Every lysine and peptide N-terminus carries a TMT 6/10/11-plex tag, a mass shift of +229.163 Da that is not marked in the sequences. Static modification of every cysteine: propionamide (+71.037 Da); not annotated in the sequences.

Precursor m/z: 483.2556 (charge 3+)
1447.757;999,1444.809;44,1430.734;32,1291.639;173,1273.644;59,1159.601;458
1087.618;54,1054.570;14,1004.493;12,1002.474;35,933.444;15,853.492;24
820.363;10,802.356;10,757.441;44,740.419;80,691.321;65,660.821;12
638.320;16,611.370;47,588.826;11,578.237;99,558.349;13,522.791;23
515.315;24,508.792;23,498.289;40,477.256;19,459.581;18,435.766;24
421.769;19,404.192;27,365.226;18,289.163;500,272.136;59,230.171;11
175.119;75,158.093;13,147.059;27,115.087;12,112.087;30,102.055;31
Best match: ERLELCDNR
How sure: very high
Also possible: none in contention
Mods: only the fixed ones
Mass error: -0.2 ppm
Backbone bonds with an ion: 7 of 8
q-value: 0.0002
Taxon: Mus musculus
Peak labels: imm E at 102.06, imm R-NH3 at 112.09, y1-NH3 at 158.09, y1 at 175.12, intact tag at 230.17, y2-NH3 at 272.14, y2 at 289.16, y3 at 404.19, b5++ at 435.77, p-H2O+++ at 477.26, b2-NH3 at 498.29, b2 at 515.32, b6++ at 522.79, y4 at 578.24, b3-NH3 at 611.37, y5 at 691.32, b4-NH3 at 740.42, b4 at 757.44, y6-H2O at 802.36, y6 at 820.36, b5-NH3 at 853.49, y7 at 933.44, b7 at 1159.60, b8 at 1273.64, p at 1447.76

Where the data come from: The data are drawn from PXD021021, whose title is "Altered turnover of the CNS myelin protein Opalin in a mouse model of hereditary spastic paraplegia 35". Sample species: Mus musculus. Sample conditions: material: brain myelin; mixed conditions: wild type and FA2H knockout at 6, 13 and 17 months. Proteolytic enzyme: trypsin. Measured on LTQ Orbitrap Velos. These are deconvoluted peaks, so an ion of higher charge, the precursor included, can appear at its 1+ m/z.